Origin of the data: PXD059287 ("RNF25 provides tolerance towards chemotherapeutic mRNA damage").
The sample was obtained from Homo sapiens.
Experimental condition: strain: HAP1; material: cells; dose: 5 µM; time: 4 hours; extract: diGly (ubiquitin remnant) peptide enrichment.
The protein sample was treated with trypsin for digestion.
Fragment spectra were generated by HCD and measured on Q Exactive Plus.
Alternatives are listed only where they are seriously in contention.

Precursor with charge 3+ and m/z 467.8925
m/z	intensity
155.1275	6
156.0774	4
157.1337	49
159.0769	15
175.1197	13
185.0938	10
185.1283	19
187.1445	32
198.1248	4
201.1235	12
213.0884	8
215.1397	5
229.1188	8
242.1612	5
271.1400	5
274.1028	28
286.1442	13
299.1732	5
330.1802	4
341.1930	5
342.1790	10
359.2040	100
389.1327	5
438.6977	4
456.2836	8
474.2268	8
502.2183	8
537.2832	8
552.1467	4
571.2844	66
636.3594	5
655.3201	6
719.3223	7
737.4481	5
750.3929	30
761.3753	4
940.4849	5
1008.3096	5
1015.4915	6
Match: TGDLDSK(+114.04)PDPSR
Certainty: secure, 99%
Also possible: none
Formula: C56H92N18O24
Calculated monoisotopic mass: 1400.6532 Da
Precursor error: +1.8 ppm
Bonds covered: 8 of 11
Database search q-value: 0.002
Source protein: Microtubule cross-linking factor 2 (MTCL2, O94964)
Organism: Homo sapiens
Measured neutral mass: 1400.656 Da
What each peak is:
mz,ion
175.1197,y1
359.2040,y3
474.2268,y4
571.2844,y5
286.1442,y5^2
1015.4915,y8
159.0769,b2
274.1028,b3
502.2183,b5
341.1930,y3-H2O
342.1790,y3-NH3
185.0938,PS internal
201.1235,DL-CO internal
213.0884,PD internal
229.1188,DL internal
330.1802,SK(+114.04) internal